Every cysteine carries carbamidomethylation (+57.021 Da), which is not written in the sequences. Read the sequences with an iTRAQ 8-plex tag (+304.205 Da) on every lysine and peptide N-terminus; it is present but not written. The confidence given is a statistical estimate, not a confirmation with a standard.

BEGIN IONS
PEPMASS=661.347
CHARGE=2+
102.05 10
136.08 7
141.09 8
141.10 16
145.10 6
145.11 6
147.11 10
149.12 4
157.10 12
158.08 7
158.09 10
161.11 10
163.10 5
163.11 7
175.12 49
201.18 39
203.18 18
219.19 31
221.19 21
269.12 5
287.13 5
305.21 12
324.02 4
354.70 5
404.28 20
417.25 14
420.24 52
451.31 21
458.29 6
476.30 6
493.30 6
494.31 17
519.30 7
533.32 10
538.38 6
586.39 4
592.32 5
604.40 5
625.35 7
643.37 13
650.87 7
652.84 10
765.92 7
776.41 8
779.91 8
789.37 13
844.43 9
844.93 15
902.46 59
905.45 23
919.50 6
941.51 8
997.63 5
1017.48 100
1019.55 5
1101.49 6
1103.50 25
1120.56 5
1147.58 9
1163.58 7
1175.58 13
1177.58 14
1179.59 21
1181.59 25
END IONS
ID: DIENELER
Estimated probability: 0.99
Elemental formula: C48[13C]7H92N15[15N]O21
Calculated mass: 1320.6828 Da
Explained intensity: 31%
Residues the ladder does not order: E3-N4, L6-E7
Identified fragments: 902.46 = y7, 420.24 = b1, 175.12 = y1, 905.45 = b5, 417.25 = y3, 789.37 = y6, 305.21 = intact tag, 652.84 = prec-NH3^2+, 158.09 = y1-NH3, 102.05 = E immonium, 533.32 = b2, 1147.58 = b7, 776.41 = b4, 287.13 = y2-NH3

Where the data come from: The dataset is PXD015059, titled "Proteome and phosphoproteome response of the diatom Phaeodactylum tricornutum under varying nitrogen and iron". Derived from Phaeodactylum tricornutum. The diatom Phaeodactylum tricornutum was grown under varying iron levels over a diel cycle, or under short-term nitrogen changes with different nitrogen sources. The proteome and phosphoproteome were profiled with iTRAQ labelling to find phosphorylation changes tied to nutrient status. Sample details: material: cells; fraction: fraction 4. Which instrument? LTQ Orbitrap Velos.